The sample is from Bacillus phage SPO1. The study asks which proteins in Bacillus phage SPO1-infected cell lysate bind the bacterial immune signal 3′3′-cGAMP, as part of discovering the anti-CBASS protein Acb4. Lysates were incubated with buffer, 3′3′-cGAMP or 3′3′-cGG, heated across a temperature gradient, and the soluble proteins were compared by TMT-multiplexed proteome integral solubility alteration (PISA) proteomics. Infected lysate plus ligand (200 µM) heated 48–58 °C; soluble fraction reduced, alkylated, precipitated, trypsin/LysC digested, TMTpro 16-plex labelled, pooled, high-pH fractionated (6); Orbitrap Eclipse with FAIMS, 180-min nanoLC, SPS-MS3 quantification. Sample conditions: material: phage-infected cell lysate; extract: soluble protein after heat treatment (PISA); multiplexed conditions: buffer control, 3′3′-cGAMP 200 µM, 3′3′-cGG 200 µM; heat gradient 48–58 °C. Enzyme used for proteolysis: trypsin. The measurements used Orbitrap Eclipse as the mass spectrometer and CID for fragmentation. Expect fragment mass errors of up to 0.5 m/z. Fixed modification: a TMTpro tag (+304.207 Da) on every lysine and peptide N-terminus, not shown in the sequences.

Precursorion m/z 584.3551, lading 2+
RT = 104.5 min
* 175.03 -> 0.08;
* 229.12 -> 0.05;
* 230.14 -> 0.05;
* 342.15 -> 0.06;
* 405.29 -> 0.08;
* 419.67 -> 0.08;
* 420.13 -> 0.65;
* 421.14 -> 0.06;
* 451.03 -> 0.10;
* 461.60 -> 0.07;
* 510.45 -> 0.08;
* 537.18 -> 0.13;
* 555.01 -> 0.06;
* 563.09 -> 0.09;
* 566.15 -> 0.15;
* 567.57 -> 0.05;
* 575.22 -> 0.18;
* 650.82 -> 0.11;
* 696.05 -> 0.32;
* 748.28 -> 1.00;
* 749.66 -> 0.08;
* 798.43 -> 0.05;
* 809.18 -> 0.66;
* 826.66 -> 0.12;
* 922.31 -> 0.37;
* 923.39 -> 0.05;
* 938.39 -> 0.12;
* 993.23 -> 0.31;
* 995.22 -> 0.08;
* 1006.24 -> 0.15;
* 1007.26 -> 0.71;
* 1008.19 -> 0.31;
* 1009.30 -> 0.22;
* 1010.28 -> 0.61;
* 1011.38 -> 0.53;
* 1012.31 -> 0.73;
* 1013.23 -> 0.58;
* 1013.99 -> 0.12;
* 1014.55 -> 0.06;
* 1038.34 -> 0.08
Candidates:
#1 DYIIIAR (95%)
PTMs: only the fixed ones
Formula: C48[13C]7H91N11[15N]2O14
Monoisotopic mass: 1166.6984 Da
Mass error: -2.4 ppm
Matched intensity: 42%
Fragment annotation: y1 at 175.03, y3-NH3 at 342.15, b1 at 420.13, b1 isotope at 421.14, a2 at 555.01, b2-NH3 at 566.15, parent-H2O++ at 575.22, b3 at 696.05, y6 at 748.28, b4 at 809.18, b5 at 922.31, b5 isotope at 923.39, b6 at 993.23